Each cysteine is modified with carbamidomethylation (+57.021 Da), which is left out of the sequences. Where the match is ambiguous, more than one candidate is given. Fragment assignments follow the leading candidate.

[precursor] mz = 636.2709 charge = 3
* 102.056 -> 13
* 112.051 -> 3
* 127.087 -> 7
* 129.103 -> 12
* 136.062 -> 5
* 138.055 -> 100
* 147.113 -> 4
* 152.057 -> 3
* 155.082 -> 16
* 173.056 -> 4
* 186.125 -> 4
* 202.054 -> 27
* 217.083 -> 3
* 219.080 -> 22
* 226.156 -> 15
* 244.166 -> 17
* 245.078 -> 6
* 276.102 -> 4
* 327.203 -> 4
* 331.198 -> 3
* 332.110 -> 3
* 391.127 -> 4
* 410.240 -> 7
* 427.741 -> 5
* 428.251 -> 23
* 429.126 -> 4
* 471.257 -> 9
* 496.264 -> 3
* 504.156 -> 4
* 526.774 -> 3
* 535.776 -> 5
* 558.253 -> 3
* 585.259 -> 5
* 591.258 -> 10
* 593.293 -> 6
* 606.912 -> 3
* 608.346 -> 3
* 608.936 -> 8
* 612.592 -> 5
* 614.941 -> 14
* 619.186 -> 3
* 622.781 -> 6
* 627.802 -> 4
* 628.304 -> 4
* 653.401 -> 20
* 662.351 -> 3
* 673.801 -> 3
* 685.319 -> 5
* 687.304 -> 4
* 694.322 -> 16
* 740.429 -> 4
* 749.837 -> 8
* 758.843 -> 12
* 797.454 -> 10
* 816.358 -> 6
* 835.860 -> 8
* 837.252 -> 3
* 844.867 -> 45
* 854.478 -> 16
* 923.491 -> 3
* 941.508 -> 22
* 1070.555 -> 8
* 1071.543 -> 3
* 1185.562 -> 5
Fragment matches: y1 +K = 147.113 | y2 +P = 244.166 | y3 +S = 331.198 | y4 +P = 428.251 | y6 +PK = 653.401 | y6(2+) = 327.203 | y7 +S = 740.429 | y8 +G = 797.454 | y9 +G = 854.478 | y9(2+) = 427.741 | y10 +S = 941.508 | y10(2+) = 471.257 | y11 +E = 1070.555 | y11(2+) = 535.776 | y12(2+) +D = 593.293 | y14(2+) +DS = 694.322 | y15(2+) +E = 758.843 | y16(2+) +D = 816.358 | y17(2+) +G = 844.867 | y18(3+) +M[Oxidation] = 612.592 | b2 +AM[Oxidation] = 219.080 | b3 +G = 276.102 | b4 +D = 391.127 | b8 = 837.252 | y1-18 = 129.103 | y2-18 = 226.156 | y4-18 = 410.240 | y10-18 = 923.491 | y11-18(2+) = 526.774 | y13-18(2+) = 627.802 | y14-18(2+) = 685.319 | y15-18(2+) = 749.837 | y17-18(2+) = 835.860 | b2-64 = 155.082 | precursor-64(3+) = 614.941 | int. GD = 173.056 | int. ES = 217.083 | int. DE = 245.078 | int. EDS = 332.110 | imm(E) = 102.056 | y13-18(2+) M+1 = 628.304
Putative peptide: AM[Oxidation]GDEDSDESGGSPKPSPK 99%
Calculated mass: 1905.7898 Da
Precursor error: +0.6 ppm
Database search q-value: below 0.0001
Organism: Homo sapiens
Measured neutral mass: 1905.791 Da

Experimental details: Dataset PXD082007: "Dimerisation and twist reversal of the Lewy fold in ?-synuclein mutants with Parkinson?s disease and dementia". Material from Homo sapiens was analysed. Recorded for this sample: material: brain; extract: sarkosyl-insoluble fraction; clinical group: Parkinson's disease; method: label-free LC-MS/MS, Q Exactive Plus. The proteins had been digested by trypsin. The technique used to fragment the peptides was HCD.